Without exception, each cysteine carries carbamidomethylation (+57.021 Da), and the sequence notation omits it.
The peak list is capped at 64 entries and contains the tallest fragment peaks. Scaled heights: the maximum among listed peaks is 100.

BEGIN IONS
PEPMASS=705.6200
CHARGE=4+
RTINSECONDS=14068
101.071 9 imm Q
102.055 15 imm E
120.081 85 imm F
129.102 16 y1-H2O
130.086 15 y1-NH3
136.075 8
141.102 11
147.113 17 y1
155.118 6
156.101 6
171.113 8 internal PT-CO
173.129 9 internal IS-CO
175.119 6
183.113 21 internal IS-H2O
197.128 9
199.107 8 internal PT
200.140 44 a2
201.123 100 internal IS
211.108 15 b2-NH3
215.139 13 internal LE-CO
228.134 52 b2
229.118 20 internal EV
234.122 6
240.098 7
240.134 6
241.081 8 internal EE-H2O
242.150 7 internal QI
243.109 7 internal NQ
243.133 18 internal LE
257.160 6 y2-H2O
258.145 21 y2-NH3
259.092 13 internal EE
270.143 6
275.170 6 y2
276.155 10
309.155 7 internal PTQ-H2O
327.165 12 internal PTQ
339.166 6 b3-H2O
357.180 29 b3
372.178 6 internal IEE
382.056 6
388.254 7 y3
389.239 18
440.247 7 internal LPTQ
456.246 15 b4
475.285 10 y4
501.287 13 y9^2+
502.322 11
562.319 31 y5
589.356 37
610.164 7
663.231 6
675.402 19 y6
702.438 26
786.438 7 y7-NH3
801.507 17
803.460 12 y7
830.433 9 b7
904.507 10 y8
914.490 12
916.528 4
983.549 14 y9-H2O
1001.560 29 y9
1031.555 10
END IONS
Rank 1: NLEVLNFFNNQIEELPTQISSLQK via the M+1 peak
ID confidence: 45%
Close rivals: NLEVLNFFNN[+0.9840]QIEELPTQISSLQK (15%); NLEVLNFFN[+0.9840]NQIEELPTQISSLQK (15%); NLEVLNFFNNQ[+0.9840]IEELPTQISSLQK (10%)
Protein's organism: Homo sapiens

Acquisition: The sample was obtained from Homo sapiens. Sample conditions: material: primary fibroblasts; treatment: untreated control; extract: cytoplasmic fraction; method: LC-MS/MS data-dependent, Q Exactive, label-free. The peptides come from proteins digested with trypsin. Tandem mass spectra were obtained by HCD.